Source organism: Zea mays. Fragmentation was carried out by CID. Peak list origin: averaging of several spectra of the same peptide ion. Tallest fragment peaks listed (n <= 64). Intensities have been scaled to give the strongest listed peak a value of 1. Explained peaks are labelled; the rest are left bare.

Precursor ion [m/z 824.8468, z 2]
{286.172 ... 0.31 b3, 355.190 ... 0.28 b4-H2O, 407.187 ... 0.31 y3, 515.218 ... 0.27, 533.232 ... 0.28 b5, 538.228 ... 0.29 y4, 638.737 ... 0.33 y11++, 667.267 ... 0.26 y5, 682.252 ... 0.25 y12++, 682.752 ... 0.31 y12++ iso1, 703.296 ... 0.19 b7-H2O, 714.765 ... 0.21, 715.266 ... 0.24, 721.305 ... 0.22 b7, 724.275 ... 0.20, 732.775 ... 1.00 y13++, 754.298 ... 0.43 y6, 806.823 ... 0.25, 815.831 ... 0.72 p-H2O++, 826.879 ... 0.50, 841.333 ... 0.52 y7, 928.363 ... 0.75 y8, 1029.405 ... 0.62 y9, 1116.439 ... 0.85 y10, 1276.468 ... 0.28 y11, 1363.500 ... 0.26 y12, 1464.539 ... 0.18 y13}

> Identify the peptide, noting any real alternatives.
ALTSC(+57.02)STSSSEMMEK
Conf.: very strong

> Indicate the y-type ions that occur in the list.
y3, y4, y5, y6, y7, y8, y9, y10, y11, y12 and y13.